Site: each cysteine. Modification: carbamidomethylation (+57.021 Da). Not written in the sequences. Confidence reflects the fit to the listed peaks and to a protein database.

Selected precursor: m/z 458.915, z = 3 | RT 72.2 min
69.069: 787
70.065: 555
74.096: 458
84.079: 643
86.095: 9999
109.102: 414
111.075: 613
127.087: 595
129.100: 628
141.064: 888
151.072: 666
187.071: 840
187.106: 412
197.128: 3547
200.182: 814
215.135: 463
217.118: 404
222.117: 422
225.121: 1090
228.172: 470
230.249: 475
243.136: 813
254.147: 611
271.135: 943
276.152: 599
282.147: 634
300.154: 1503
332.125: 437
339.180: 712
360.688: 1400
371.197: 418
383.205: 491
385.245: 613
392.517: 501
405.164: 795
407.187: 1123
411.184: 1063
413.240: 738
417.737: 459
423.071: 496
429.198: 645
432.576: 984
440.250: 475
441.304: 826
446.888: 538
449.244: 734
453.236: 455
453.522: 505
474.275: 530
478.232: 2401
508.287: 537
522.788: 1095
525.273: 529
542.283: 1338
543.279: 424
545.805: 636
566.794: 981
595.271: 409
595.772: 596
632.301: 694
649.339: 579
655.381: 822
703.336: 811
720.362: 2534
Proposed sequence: EIGELIAK[Carbamyl]AMEK, 90%
PTMs: carbamylation on K8; Monoisotopic mass: 1373.7225 Da; Explained intensity: 53%; Bond coverage: 8 of 11
Marked peaks:
m/z 276.152: y2+
m/z 478.232: y4+
m/z 649.339: y5+
m/z 720.362: y6+
m/z 360.688: y6++
m/z 566.794: y10++
m/z 243.136: b2+
m/z 300.154: b3+
m/z 429.198: b4+
m/z 542.283: b5+
m/z 129.100: y1-H2O+
m/z 632.301: y5-NH3+
m/z 703.336: y6-NH3+
m/z 225.121: b2-H2O+
m/z 282.147: b3-H2O+
m/z 411.184: b4-H2O+
m/z 440.250: b8-H2O++
m/z 453.236: prec-NH3+++
m/z 187.071: internal-GE
m/z 332.125: internal-AME
m/z 413.240: internal-IGEL
m/z 84.079: K-NH3 immonium
m/z 86.095: L/I immonium

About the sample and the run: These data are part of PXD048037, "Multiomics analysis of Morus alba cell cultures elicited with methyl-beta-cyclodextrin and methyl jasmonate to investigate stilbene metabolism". Organism of origin: Morus alba. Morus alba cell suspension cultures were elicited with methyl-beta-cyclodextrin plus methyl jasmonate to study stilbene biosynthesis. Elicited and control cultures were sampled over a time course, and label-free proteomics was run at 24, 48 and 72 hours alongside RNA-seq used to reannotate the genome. Experimental condition: material: suspension culture cells; extract: total protein, phenol extraction, tryptic digest. Enzymatic digestion was performed using trypsin. Spectra were acquired by CID fragmentation; the instrument was 6550 iFunnel Q-TOF LC/MS.